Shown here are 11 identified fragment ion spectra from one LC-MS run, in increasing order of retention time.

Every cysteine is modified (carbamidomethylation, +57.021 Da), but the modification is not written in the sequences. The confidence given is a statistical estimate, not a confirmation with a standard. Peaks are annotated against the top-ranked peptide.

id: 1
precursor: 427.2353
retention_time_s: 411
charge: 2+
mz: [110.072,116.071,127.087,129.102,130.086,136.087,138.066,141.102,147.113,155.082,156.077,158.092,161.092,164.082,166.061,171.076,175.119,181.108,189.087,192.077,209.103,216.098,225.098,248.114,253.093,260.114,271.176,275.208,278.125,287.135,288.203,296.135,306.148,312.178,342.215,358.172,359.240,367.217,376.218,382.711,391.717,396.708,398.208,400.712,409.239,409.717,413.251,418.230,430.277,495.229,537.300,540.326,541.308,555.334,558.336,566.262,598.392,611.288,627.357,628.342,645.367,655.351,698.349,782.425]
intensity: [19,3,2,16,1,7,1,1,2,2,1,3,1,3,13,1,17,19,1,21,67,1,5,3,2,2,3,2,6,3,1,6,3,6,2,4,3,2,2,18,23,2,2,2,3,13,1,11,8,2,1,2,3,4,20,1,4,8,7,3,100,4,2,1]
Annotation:
- y1 +R, 175.119
- y2 +I, 288.203
- y3 +A, 359.240
- y4 +A, 430.277
- y5 +Q, 558.336
- y6 +S, 645.367
- y7 +H, 782.425
- y7++, 391.717
- b2 +AH, 209.103
- b3 +S, 296.135
- b5 +QA, 495.229
- b6 +A, 566.262
- y1-NH3, 158.092
- y2-NH3, 271.176
- y3-NH3, 342.215
- y4-NH3, 413.251
- y5-NH3, 541.308
- y6-H2O, 627.357
- y6-NH3, 628.342
- y7-H2O++, 382.711
- b3-H2O, 278.125
- a2, 181.108
- precursor-H2O++, 418.230
- SQ internal, 216.098
- HS internal, 225.098
- SQA internal, 287.135
- SQAA internal, 358.172
- imm(H), 110.072
What it could be:
#1 AHSQAAIR: very high, 99%

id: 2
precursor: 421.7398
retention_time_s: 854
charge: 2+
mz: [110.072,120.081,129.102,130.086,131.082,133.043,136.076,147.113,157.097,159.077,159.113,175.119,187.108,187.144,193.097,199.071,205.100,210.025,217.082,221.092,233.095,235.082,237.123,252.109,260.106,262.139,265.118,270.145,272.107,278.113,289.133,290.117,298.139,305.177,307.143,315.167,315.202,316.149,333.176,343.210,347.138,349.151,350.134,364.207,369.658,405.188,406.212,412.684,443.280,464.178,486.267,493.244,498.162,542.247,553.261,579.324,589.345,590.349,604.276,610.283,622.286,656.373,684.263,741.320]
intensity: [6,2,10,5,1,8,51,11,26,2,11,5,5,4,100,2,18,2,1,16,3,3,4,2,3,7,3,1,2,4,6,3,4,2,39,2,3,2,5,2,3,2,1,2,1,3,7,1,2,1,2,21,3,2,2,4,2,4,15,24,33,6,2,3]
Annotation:
- y1 +K, 147.113
- y3 +PA, 315.202
- y5 +GN, 486.267
- y7 +AV, 656.373
- b2 +SV, 187.108
- y1-H2O, 129.102
- y1-NH3, 130.086
- a2, 159.113
What it could be:
#1 SVAVGNPAK: high, 90%

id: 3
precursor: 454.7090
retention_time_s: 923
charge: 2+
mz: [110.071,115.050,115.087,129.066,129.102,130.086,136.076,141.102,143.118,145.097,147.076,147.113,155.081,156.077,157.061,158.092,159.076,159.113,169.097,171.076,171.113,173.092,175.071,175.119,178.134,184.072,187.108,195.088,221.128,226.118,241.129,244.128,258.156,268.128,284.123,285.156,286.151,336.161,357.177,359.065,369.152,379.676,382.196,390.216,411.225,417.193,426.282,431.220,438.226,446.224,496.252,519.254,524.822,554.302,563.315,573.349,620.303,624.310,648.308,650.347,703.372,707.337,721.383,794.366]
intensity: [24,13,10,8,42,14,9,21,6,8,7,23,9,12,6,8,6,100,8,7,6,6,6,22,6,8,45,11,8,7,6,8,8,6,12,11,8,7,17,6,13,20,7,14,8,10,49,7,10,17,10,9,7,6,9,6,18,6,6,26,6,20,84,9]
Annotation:
- y1 +K, 147.113
- y3 +GW, 390.216
- y4 +E, 519.254
- y5 +T, 620.303
- y6 +S, 707.337
- y7 +S, 794.366
- b2 +GG, 115.050
- y1-H2O, 129.102
- y1-NH3, 130.086
- y8-H2O++, 417.193
- b3-H2O, 184.072
What it could be:
#1 GGSSTEGWK: high, 90%

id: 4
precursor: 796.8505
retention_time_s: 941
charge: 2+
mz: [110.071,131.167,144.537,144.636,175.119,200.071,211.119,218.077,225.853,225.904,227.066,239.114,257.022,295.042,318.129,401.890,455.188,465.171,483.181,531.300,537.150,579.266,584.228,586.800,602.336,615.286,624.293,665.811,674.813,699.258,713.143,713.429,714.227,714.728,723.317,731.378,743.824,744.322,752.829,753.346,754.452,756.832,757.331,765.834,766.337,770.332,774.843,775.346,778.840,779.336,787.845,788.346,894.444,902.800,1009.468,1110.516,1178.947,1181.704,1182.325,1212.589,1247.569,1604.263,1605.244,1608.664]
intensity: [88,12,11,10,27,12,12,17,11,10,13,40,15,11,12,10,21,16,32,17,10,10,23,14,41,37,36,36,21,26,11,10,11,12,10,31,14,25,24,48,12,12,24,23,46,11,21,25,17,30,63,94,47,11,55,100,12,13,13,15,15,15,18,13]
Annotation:
- y1 +R, 175.119
- y3 +NK[GG], 531.300
- y4 +A, 602.336
- y5 +E, 731.378
- y6 +Y, 894.444
- y7 +D, 1009.468
- y8 +T, 1110.516
- y9 +H, 1247.569
- y9++, 624.293
- y10++ +T, 674.813
- b4, 483.181
- b5 +T, 584.228
- b6 +D, 699.258
- y9-H2O++, 615.286
- y10-H2O++, 665.811
- y11-H2O++, 723.317
- b2-H2O, 227.066
- b4-H2O, 465.171
- a3, 318.129
- a4, 455.188
- precursor-H2O++, 787.845
- TH-CO internal, 211.119
- TH internal, 239.114
- imm(H), 110.071
- precursor-H2O++ iso1, 788.346
What it could be:
#1 [Acetyl]-SDTHTDYEANK[GG]R: very high, 99%

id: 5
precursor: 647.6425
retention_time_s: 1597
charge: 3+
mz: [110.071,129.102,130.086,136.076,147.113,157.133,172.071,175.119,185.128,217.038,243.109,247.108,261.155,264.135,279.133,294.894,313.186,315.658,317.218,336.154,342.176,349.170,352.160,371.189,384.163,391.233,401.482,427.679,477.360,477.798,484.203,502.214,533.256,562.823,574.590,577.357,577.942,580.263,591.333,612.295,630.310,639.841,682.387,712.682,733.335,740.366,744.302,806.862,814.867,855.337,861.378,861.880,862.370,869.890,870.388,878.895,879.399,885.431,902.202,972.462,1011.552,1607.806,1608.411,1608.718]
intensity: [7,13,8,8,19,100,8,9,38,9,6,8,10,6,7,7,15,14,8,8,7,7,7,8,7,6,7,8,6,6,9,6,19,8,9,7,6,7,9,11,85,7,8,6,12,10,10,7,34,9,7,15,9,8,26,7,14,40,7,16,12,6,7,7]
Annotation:
- y1 +K, 147.113
- y3 +SD, 349.170
- y5 +PS, 533.256
- y6 +P, 630.310
- y6++, 315.658
- y9 +PGT, 885.431
- y10 +S, 972.462
- y14++, 733.335
- y15++ +Y, 814.867
- y16++ +Q, 878.895
- b2 +AL, 185.128
- b3 +Q, 313.186
- y1-H2O, 129.102
- y1-NH3, 130.086
- y16-H2O++, 869.890
- y16-NH3++, 870.388
- a2, 157.133
- NQ internal, 243.109
- PPSSD internal, 484.203
- imm(H), 110.071
- imm(Y), 136.076
- y16++ iso1, 879.399
What it could be:
#1 ALQYNQNHSPGTPPSSDK: very high, 99%

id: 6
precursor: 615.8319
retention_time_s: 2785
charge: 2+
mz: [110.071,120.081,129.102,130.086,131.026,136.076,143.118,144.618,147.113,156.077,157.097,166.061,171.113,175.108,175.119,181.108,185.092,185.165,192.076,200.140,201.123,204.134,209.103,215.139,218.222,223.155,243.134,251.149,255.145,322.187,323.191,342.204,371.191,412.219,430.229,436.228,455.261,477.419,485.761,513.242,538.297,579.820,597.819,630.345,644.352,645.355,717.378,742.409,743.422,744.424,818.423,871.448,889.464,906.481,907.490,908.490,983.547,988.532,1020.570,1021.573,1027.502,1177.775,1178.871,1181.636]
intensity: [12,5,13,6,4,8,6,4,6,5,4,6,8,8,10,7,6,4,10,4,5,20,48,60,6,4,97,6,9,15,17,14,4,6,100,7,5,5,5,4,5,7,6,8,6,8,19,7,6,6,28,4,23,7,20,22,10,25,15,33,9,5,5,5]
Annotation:
- y1 +K, 147.113
- y2 +G, 204.134
- y4 +PE, 430.229
- y6 +SI, 630.345
- y7 +S, 717.378
- y8 +T, 818.423
- y9 +A, 889.464
- y10 +V, 988.532
- b2 +LE, 243.134
- b3 +V, 342.204
- y1-H2O, 129.102
- y1-NH3, 130.086
- y4-H2O, 412.219
- y9-H2O, 871.448
- y9-H2O++, 436.228
- y10-H2O++, 485.761
- a2, 215.139
- VA-CO internal, 143.118
- VA internal, 171.113
- SI internal, 201.123
What it could be:
#1 LEVATSSIPEGK: very high, 99%

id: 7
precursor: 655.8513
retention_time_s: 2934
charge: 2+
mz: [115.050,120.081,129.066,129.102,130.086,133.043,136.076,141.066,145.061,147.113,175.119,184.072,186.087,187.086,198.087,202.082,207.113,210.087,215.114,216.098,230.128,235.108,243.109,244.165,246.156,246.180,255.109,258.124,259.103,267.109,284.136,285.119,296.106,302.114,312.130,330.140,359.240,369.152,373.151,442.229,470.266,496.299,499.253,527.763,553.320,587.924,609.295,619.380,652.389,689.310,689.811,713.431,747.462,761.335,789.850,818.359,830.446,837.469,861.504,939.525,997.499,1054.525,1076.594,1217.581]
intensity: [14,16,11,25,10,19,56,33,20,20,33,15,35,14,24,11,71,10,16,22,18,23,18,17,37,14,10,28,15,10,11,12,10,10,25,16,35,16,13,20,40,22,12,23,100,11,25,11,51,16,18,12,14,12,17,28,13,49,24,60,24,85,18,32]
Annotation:
- y1 +K, 147.113
- y2 +V, 246.180
- y7, 747.462
- y8 +N, 861.504
- y10 +SQ, 1076.594
- b2 +SF, 235.108
- y1-H2O, 129.102
- y1-NH3, 130.086
- a2, 207.113
- imm(F), 120.081
What it could be:
#1 SFSQNSTTLVVK: high, 90%
Apparently also in the isolation window: GGAGSGGGSCYGCGQVGHLAR (3+), giving b2 115.050, y1 175.119, b3 186.087, b4 243.109, y2 246.156, b5 330.140, y3 359.240, y4 496.299, y5 553.320, y6 652.389, y8 837.469, y9 997.499, y10 1054.525, y11 1217.581

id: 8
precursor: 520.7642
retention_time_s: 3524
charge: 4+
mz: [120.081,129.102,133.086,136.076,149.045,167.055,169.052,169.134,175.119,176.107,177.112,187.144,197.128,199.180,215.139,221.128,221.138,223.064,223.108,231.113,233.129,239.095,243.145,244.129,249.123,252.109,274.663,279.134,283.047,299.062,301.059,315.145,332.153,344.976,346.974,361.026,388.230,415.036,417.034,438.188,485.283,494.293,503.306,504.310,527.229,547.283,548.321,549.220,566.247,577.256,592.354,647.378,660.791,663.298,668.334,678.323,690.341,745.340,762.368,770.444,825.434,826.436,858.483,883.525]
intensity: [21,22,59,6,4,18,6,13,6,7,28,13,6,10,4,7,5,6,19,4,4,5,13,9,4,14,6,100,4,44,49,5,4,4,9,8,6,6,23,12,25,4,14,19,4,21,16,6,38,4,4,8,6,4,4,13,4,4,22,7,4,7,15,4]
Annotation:
- y1 +R, 175.119
- y4 +PYL, 548.321
- y4++, 274.663
- b11++, 660.791
- y7-NH3, 858.483
- a2, 223.108
- imm(Y), 136.076
What it could be:
#1 SYQLNSHHTHDLVPYLR: high, 90%

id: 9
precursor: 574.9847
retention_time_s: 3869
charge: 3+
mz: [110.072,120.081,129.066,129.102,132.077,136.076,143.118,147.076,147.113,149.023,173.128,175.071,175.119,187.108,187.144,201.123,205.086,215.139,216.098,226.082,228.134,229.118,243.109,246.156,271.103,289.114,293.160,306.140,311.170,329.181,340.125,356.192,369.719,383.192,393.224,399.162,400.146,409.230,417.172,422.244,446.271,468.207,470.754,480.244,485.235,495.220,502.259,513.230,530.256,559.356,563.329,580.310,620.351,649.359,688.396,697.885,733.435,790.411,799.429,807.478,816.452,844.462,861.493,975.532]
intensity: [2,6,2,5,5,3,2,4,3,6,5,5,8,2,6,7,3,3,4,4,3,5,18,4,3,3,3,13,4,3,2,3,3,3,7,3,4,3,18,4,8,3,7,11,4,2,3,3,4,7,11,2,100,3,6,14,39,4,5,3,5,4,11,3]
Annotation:
- y1 +K, 147.113
- y3 +GK[GG], 446.271
- y4 +I, 559.356
- y5 +E, 688.396
- y6 +Q, 816.452
- y11++, 649.359
- y12++ +P, 697.885
- b2 +QS, 216.098
- b3 +L, 329.181
- b6 +PPG, 580.310
- y1-H2O, 129.102
- y6-NH3, 799.429
- b3-H2O, 311.170
- b8-H2O, 790.411
What it could be:
#1 QSLPPGLDVQEIGK[GG]K: high, 90%

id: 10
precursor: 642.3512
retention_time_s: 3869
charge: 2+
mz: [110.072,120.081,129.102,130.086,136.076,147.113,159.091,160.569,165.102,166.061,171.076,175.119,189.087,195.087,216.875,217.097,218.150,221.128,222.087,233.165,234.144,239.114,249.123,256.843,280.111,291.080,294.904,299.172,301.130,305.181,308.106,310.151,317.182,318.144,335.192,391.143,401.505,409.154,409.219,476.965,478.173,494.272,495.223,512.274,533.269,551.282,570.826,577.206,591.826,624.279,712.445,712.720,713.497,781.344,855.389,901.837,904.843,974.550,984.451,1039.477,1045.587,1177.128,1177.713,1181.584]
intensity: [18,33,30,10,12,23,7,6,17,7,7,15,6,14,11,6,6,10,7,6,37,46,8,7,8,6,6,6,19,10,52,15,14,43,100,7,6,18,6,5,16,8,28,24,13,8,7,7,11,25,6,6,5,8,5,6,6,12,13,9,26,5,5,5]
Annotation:
- y1 +K, 147.113
- y2 +A, 218.150
- y3 +S, 305.181
- y9, 974.550
- y10 +A, 1045.587
- y11++ +H, 591.826
- b2 +TH, 239.114
- b3 +A, 310.151
- y1-H2O, 129.102
- y1-NH3, 130.086
- imm(H), 110.072
What it could be:
#1 THASLENLLSAK: very high, 99%

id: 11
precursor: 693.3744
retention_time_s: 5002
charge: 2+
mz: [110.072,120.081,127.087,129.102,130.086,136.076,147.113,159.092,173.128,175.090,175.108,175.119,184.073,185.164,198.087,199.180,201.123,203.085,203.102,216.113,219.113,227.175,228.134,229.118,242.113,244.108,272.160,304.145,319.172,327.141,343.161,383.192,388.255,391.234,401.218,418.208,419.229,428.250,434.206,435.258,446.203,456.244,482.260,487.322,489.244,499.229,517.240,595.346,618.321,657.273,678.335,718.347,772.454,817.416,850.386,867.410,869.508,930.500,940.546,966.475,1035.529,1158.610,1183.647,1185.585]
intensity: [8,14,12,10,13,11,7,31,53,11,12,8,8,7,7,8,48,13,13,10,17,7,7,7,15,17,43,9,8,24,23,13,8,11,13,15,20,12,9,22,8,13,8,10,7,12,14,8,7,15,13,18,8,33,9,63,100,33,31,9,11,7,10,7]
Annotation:
- y1 +K, 147.113
- y3 +LQ, 388.255
- y4 +V, 487.322
- y7 +GLD, 772.454
- y8 +P, 869.508
- y8++, 435.258
- y9 +A, 940.546
- y11 +GW, 1183.647
- b2 +TT, 203.102
- b4 +GW, 446.203
- b5 +A, 517.240
- y1-H2O, 129.102
- y1-NH3, 130.086
- b3-H2O, 242.113
- b5-H2O, 499.229
- a2, 175.108
- a4, 418.208
- a5, 489.244
- PGLD internal, 383.192
- DVLQ internal, 456.244
- PGLDV internal, 482.260
- PGLDVL internal, 595.346
- imm(W), 159.092
What it could be:
#1 TTGWAPGLDVLQK: very high, 99%

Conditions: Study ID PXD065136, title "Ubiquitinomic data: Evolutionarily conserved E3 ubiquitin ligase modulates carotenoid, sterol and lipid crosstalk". Biological source: Phaffia rhodozyma. Sample details: strain: CBS 6938; material: cells; time: 12 h culture; extract: K-ε-GG ubiquitin remnant peptide enrichment. The proteins underwent trypsin digestion. Mass spectrometer: Q Exactive HF-X. Fragmentation method: HCD.